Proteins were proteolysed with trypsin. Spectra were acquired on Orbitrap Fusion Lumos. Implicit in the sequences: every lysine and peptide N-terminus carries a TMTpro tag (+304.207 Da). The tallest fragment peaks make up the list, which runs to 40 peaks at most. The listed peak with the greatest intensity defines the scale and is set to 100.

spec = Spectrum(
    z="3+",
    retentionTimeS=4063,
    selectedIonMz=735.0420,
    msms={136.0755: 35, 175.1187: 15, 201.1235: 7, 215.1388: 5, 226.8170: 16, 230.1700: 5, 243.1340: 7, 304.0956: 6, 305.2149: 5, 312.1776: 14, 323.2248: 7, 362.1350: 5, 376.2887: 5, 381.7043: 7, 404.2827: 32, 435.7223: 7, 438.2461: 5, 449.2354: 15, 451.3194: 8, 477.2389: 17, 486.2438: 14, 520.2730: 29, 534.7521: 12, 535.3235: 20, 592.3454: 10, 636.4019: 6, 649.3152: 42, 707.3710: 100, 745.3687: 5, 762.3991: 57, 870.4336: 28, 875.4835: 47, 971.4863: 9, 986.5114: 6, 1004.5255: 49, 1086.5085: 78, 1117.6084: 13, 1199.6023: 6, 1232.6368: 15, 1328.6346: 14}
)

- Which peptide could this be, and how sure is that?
  VMGDYTDIEIIEAHHR
Chance of being right: 99%
Could also be: n/a

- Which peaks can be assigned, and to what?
  - 136.0755: Imm-Y
- 175.1187: y1+
- 215.1388: internal IE-CO
- 243.1340: internal IE
- 304.0956: internal MGD
- 305.2149: intact tag
- 312.1776: y2+
- 376.2887: a1+
- 381.7043: y6++
- 404.2827: b1+
- 438.2461: y7++
- 449.2354: y3+
- 520.2730: y4+
- 535.3235: b2+
- 592.3454: b3+
- 649.3152: y5+
- 707.3710: b4+
- 745.3687: y6-NH3+
- 762.3991: y6+
- 870.4336: b5+
- 875.4835: y7+
- 971.4863: b6+
- 986.5114: y8-H2O+
- 1004.5255: y8+
- 1086.5085: b7+
- 1117.6084: y9+
- 1199.6023: b8+
- 1232.6368: y10+
- 1328.6346: b9+

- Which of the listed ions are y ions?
  y1, y2, y3, y4, y5, y6, y7, y8, y9 and y10.

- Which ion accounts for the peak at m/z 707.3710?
  The ion at m/z 707.3710 is b4+, corresponding to the first 4 residues (VMGD), charge 1+.